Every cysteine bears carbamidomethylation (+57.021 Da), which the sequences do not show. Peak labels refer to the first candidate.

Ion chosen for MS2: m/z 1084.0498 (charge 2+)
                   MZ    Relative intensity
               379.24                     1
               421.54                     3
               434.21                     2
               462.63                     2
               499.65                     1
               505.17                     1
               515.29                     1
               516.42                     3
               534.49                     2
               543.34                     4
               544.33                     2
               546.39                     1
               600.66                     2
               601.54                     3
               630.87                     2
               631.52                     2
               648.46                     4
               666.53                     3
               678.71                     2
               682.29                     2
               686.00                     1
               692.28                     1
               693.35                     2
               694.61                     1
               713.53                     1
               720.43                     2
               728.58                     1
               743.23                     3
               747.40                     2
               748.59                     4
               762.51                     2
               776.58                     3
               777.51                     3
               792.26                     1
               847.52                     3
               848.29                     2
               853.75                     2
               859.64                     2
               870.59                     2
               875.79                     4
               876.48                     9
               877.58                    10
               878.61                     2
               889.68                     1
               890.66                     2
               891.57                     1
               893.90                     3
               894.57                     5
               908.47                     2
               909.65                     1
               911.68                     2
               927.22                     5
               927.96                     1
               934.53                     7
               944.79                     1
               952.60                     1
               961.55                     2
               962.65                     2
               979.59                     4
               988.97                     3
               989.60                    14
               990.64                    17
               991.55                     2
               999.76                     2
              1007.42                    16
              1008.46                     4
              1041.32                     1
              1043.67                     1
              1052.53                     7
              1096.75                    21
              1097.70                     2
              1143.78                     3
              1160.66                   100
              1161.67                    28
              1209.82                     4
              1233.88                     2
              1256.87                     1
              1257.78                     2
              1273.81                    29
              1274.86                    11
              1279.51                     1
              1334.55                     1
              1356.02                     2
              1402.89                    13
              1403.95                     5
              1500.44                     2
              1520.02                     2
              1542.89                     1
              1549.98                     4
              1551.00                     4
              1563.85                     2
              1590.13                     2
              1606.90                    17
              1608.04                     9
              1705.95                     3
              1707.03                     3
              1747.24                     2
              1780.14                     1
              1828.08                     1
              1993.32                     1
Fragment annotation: 516.42 y(4)-H2O | 543.34 b(5)-H2O | 601.54 b(6)-NH3 | 631.52 y(5)-NH3 | 648.46 y(5) | 747.40 b(7)-H2O | 748.59 b(7)-NH3 | 776.58 y(6) | 847.52 y(7) | 876.48 b(8)-H2O | 877.58 b(8)-NH3 | 878.61 b(8)-NH3 iso1 | 894.57 b(8) | 927.22 y(16)(2+) | 934.53 y(8) | 979.59 a(9) | 989.60 b(9)-H2O | 990.64 b(9)-NH3 | 991.55 b(9)-NH3 iso1 | 1143.78 y(10)-NH3 | 1160.66 y(10) | 1161.67 y(10) iso1 | 1233.88 b(11) | 1273.81 y(11) | 1274.86 y(11) iso1 | 1402.89 y(12) | 1403.95 y(12) iso1 | 1549.98 y(13) | 1551.00 y(13) iso1 | 1606.90 y(14) | 1608.04 y(14) iso1 | 1705.95 y(15) | 1707.03 y(15) iso1
Peptide matches:
  NTVFVGFELPESAQNIVM(ox)R (confident, 99%)
Formula: C96H151N25O30S | Error: +3.3 ppm | Bonds covered: 11 of 18 | From protein: Bifunctional pilus assembly protein PilQ/type II secretion pathway protein D (pilQ, A0A5M3T0T7) | Peptide ends: one end was not made by the enzyme | Stretches of unproven order: N1-V3, P10-E11, N15-R19

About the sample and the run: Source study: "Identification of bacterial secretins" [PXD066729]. Sample conditions: organism: Limnospira platensis (Arthrospira platensis); material: cell envelope. Enzymatic digestion was performed using trypsin. Mass spectrometer: LTQ Orbitrap Elite. Fragmentation method: CID. Low-resolution MS/MS; allow 0.5 m/z on fragment masses.